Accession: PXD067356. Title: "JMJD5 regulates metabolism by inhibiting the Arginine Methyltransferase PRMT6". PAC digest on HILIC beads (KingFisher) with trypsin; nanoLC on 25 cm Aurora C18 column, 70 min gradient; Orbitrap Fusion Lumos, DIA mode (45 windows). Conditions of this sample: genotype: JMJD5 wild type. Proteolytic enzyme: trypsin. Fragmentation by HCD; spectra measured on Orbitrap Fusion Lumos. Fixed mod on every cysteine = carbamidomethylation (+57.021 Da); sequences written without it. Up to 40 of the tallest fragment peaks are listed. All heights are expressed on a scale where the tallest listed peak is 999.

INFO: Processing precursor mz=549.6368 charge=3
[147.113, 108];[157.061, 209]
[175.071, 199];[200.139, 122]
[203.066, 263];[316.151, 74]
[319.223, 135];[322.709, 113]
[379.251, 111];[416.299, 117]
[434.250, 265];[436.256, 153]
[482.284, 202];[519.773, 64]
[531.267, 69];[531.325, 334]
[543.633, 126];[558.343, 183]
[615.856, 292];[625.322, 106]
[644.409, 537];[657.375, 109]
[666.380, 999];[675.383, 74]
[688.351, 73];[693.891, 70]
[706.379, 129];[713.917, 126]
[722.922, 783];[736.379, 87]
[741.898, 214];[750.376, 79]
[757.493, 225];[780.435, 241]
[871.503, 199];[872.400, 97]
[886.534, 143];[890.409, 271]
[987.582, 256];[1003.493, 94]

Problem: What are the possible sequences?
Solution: SDLTDKTEILDRLK 99%

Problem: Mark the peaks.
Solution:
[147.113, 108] y1;[157.061, 209] ?
[175.071, 199] a2;[200.139, 122] y3-NH3²⁺
[203.066, 263] b2;[316.151, 74] b3
[319.223, 135] ?;[322.709, 113] y5²⁺
[379.251, 111] y6²⁺;[416.299, 117] y3
[434.250, 265] ?;[436.256, 153] ?
[482.284, 202] y12³⁺;[519.773, 64] ?
[531.267, 69] ?;[531.325, 334] y4
[543.633, 126] prec-H2O³⁺;[558.343, 183] y9²⁺
[615.856, 292] y10²⁺;[625.322, 106] ?
[644.409, 537] y5;[657.375, 109] y11-H2O²⁺
[666.380, 999] y11²⁺;[675.383, 74] ?
[688.351, 73] ?;[693.891, 70] ?
[706.379, 129] ?;[713.917, 126] y12-H2O²⁺
[722.922, 783] y12²⁺;[736.379, 87] ?
[741.898, 214] b13-H2O²⁺;[750.376, 79] ?
[757.493, 225] y6;[780.435, 241] y13²⁺
[871.503, 199] ?;[872.400, 97] b8-H2O
[886.534, 143] y7;[890.409, 271] b8
[987.582, 256] y8;[1003.493, 94] b9